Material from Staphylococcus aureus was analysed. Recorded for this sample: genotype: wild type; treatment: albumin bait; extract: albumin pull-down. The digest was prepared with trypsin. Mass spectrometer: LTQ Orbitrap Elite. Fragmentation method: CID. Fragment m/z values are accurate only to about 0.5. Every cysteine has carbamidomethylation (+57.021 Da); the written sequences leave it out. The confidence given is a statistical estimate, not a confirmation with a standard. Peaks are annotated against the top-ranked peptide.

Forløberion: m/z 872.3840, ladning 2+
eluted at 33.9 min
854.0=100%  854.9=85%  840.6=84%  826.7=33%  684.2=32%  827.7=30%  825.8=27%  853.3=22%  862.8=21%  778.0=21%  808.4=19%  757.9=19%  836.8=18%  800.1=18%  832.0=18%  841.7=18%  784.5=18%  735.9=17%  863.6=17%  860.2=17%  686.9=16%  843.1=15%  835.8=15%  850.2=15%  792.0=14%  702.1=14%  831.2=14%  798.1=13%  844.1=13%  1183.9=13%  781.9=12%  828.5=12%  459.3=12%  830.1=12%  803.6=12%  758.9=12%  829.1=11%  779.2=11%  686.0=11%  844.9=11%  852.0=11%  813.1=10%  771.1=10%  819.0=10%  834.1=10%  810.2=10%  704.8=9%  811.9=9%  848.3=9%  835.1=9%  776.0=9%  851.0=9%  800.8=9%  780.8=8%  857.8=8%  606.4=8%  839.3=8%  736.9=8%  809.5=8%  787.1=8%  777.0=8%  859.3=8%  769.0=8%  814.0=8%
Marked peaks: 459.3 (y3); 606.4 (y4); 829.1 (y13^2+); 787.1 (b7-H2O); 863.6 (parent-H2O^2+)
Rank 1: SNM(+15.99)NQTIM(+15.99)DAFHFR
ID confidence: 0.90
Formula: C73H110N22O24S2; Calculated monoisotopic mass: 1742.7505 Da; Bonds covered: 3 of 13; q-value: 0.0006; From protein: Putative NAD(P)H nitroreductase SAV2523 (SAV2523, Q99RB2); Protein positions: 2-15; Taxon: Staphylococcus aureus